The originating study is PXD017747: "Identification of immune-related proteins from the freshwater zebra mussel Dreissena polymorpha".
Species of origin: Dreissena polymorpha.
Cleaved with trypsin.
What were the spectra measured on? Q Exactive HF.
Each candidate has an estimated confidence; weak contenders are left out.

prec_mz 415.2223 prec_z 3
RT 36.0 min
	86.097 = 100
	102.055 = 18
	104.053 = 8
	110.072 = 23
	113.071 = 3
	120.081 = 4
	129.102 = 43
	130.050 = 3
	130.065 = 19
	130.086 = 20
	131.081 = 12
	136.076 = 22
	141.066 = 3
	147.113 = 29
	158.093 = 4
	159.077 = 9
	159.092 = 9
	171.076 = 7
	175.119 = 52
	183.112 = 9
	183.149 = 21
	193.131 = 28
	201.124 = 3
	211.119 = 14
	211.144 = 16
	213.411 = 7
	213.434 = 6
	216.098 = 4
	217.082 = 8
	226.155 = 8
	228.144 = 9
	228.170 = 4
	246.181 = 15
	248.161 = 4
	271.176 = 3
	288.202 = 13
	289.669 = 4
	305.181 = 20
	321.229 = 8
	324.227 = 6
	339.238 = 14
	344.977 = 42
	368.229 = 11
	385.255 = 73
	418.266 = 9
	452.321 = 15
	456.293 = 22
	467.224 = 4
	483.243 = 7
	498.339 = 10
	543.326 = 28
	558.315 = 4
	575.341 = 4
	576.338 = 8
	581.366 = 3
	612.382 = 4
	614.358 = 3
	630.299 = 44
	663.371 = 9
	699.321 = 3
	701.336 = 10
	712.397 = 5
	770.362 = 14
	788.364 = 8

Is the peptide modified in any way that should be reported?
None to report.

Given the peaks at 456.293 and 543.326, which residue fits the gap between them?
The step is 87.033; serine (S) has residue mass 87.032 and matches it.

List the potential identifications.
ARWTDASAPIR
Assignment confidence: confident

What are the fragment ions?
L/I immonium	86.10
y3	385.26
y1	175.12
b5	630.30
y3(2+)	193.13
y5	543.33
y4	456.29
internal PI-28	183.15
internal PI	211.14
b7-18	770.36
b2-17	211.12
y2	288.20
internal AS-28	131.08
y3-17	368.23
b6	701.34
W immonium	159.09
internal AS	159.08
b2	228.14
b7	788.36
internal TD	217.08
y1-17	158.09
y6	614.36
y2-17	271.18
internal AS-18	141.07

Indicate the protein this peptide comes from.
Uncharacterized protein (DPMN_036568, A0A9D4M9N4), residues 26 to 36.